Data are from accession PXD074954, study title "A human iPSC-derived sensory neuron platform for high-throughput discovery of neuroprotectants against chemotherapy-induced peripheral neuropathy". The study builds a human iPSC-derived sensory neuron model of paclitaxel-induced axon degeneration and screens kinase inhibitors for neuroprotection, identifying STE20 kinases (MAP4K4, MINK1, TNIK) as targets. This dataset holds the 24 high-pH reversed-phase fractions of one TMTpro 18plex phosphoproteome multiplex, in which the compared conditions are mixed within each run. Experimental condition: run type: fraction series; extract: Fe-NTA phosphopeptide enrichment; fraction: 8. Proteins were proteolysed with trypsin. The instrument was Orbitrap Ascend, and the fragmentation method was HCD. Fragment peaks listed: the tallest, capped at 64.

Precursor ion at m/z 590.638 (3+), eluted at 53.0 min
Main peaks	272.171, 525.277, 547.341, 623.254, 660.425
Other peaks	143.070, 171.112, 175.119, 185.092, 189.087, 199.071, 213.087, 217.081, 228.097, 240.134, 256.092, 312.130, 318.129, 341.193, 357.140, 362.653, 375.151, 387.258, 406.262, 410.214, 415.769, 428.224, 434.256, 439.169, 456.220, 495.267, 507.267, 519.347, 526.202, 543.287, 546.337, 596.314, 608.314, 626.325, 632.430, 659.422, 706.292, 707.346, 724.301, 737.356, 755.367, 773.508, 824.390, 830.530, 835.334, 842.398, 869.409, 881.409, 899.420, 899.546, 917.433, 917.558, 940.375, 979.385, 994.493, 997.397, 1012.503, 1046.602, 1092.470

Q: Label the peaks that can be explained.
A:
175.119  y1
272.171  y2
439.169  y3
526.202  y4
623.254  y5
312.130  y5^2+
724.301  y6
362.653  y6^2+
940.375  y8
997.397  y9
434.256  b1
547.341  b2
660.425  b3
773.508  b4
830.530  b5
917.558  b6
1046.602  b7
341.193  y3-98
428.224  y4-98
525.277  y5-98
626.325  y6-98
706.292  y6-18
755.367  y7-98
835.334  y7-18
842.398  y8-98
899.420  y9-98
979.385  y9-18
1012.503  y10-98
1092.470  y10-18
899.546  b6-18
406.262  a1
519.347  a2
632.430  a3
171.112  internal LG
185.092  internal PS
189.087  internal SE-28
199.071  internal SE-18
217.081  internal SE
318.129  internal SET
375.151  internal GSET

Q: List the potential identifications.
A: [TMTpro]-ELILGSETPSS[Phospho]PR
Match probability: 99%

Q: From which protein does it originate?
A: Adrenocortical dysplasia protein homolog (ACD, Q96AP0), residues 15 to 27.

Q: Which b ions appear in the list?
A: b1, b2, b3, b4, b5, b6 and b7.

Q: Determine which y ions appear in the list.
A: y1, y2, y3, y4, y5, y6, y8 and y9.

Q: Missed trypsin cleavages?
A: Zero.